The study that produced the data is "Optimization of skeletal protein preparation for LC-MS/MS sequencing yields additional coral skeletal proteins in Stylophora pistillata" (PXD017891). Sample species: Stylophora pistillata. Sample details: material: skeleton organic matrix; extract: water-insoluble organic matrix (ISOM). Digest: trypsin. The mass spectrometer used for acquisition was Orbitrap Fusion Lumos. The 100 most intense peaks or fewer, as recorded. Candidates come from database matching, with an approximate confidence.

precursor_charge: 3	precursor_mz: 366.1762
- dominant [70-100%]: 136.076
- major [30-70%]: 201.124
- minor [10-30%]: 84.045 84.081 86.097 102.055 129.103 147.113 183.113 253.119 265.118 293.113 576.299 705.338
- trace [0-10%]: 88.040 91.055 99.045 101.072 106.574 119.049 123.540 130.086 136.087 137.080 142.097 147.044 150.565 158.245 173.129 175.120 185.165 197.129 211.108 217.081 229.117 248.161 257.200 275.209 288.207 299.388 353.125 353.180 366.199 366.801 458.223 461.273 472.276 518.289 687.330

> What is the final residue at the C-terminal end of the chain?
Lysine, written K.

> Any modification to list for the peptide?
No, nothing to report.

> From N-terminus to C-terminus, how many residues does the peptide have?
9 residues in total.

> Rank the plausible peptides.
1. YEVEDGEKK (confidence 99%)

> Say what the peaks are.
84.045,immonium E-18
84.081,immonium K-17
88.040,immonium D
102.055,immonium E
129.103,y1-18
130.086,y1-17
136.076,immonium Y
137.080,immonium Y M+1
147.113,y1
201.124,int(EV-28)
211.108,int(EV-18)
229.117,int(EV)
257.200,y2-18
265.118,a2
275.209,y2
293.113,b2
353.180,y6^2+
458.223,y8-18^2+
461.273,y4
576.299,y5
687.330,y6-18
705.338,y6

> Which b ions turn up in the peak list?
b2.